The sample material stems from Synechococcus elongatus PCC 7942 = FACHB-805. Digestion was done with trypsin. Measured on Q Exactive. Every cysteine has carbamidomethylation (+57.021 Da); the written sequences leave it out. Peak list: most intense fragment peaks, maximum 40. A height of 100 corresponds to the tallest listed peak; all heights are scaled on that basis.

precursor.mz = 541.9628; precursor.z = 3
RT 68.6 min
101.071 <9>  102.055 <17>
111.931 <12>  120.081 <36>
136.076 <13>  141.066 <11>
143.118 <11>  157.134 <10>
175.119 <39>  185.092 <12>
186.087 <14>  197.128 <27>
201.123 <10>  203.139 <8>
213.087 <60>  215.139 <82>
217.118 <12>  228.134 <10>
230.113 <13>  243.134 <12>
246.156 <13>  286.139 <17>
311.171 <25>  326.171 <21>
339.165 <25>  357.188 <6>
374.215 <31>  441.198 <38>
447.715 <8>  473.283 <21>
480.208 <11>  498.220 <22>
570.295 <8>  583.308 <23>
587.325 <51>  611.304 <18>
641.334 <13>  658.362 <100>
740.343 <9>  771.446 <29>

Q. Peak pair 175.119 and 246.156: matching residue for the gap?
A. It works out to 71.037, which fits alanine (A) (residue mass 71.037).

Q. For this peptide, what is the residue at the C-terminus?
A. Arginine, R.

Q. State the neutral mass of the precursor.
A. In daltons, 1622.867, from (m/z − 1.00728) × 3.

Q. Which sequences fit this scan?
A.
- ELPDLDGLIANVQAR | high, 99%

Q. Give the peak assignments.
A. imm(Q) at 101.07, a1 at 102.06, y1 at 175.12, int PD-CO at 185.09, int AN at 186.09, int PD at 213.09, a2 at 215.14, int VQ at 228.13, b2 at 243.13, y2 at 246.16, int LDG at 286.14, int LPD at 326.17, y3-NH3 at 357.19, y3 at 374.22, int PDLD at 441.20, y4 at 473.28, int PDLDG at 498.22, y5-NH3 at 570.30, y5 at 587.33, int PDLDGL at 611.30, y6-NH3 at 641.33, y6 at 658.36, b7 at 740.34, y7 at 771.45

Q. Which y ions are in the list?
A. y1, y2, y3, y4, y5, y6 and y7.

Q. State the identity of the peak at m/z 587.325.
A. Peak at m/z 587.325, assigned y5: the last 5 residues (NVQAR), charge 1+.